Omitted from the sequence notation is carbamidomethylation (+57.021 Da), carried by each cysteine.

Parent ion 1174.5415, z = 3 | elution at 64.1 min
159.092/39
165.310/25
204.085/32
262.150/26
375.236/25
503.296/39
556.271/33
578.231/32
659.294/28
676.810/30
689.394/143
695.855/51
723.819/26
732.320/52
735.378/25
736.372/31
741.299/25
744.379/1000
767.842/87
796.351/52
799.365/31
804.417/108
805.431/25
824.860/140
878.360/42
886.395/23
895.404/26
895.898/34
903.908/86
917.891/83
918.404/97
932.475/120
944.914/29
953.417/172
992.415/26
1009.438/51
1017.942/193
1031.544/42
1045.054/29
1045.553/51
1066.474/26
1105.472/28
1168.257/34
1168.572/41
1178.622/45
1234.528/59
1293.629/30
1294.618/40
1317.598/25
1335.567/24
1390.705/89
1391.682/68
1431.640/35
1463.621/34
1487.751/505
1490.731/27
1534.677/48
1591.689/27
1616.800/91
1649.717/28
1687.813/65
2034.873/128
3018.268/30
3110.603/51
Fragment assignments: {"y2 +SR": 262.150, "y3 +L": 375.236, "y4 +Q": 503.296, "y6 +SV": 689.394, "y7 +N(deam)": 804.417, "y8 +Q": 932.475, "y9 +V": 1031.544, "y10 +F": 1178.622, "y11 +D": 1293.629, "y12 +P": 1390.705, "y12 2+": 695.855, "y13 +P": 1487.751, "y13 2+": 744.379, "y14 +E": 1616.800, "y15 +A": 1687.813, "b5": 578.231, "b6 +Y": 741.299, "b7 +H": 878.360, "b8 +N": 992.415, "b9 +L": 1105.472, "b10 +E": 1234.528, "b11 +T": 1335.567, "b12 +Q": 1463.621, "b12 2+": 732.320, "b13 +A": 1534.677, "b13 2+": 767.842, "b14 +G": 1591.689, "b14 2+": 796.351, "b15 2+ +G": 824.860, "b16 2+ +W": 917.891, "b17 2+ +A": 953.417, "b18 +E": 2034.873, "b18 2+": 1017.942, "b19 2+ +P": 1066.474, "y13-H2O 2+": 735.378, "b11-H2O 2+": 659.294, "b12-NH3 2+": 723.819, "b17-NH3 2+": 944.914, "b18-NH3 2+": 1009.438, "immonium W": 159.092}
Putative IDs:
  GGYHYYHNLETQAGGWAEPPDFVQN(deam)SVQLSR (confidence 99%)
Error: -1.3 ppm | Intensity explained: 81% | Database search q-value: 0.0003 | Protein: Ras GTPase-activating-like protein IQGAP1 (Iqgap1, Q9JKF1) | Neutral mass: 3520.603 Da

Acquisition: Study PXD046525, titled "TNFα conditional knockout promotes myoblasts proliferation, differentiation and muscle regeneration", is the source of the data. Sample organism: Mus musculus. Recorded for this sample: material: primary myoblasts; genotype: floxed control (Tnf flox); time: 2 days differentiation; extract: nuclear protein fraction. The digest was prepared with trypsin. MS instrument: Orbitrap Exploris 480 | fragmentation: HCD.